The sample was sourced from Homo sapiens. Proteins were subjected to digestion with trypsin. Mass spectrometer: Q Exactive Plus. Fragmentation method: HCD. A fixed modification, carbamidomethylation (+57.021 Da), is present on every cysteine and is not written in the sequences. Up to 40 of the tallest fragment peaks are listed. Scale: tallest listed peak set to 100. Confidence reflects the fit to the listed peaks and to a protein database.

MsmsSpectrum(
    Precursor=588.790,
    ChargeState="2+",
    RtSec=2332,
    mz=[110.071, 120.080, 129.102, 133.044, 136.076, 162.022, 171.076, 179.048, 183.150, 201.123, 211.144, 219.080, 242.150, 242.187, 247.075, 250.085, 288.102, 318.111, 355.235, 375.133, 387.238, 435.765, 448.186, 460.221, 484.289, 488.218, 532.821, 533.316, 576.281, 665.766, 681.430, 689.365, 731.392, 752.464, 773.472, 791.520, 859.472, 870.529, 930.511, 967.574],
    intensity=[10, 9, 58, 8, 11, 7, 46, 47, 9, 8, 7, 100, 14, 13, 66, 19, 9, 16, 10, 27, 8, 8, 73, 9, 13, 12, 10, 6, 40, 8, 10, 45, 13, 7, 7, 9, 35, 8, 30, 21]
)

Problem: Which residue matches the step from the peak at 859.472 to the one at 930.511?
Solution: Measured gap 71.039 versus residue mass 71.037: a match to alanine (A).

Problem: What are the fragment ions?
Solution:
- y_1, 179.048
- y_2, 250.085
- y_4, 448.186
- y_5, 576.281
- y_6, 689.365
- y_8, 859.472
- y_9, 930.511
- b_2, 247.075
- b_3, 318.111
- b_4, 375.133
- b_5, 488.218
- a_2, 219.080
- a_5, 460.221
- int AGL, 242.150
- int LK, 242.187
- int AGLL, 355.235
- immonium C(cam), 133.044

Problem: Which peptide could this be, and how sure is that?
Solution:
1. DMAGLLKPTAC (high)

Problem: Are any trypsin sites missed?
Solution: The peptide contains none.

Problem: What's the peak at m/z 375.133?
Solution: That's b_4 at m/z 375.133, in other words the first 4 residues (DMAG), charge 1+.

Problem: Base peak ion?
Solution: m/z 219.080 is labelled a_2, which refers to the first 2 residues (DM), charge 1+, minus CO.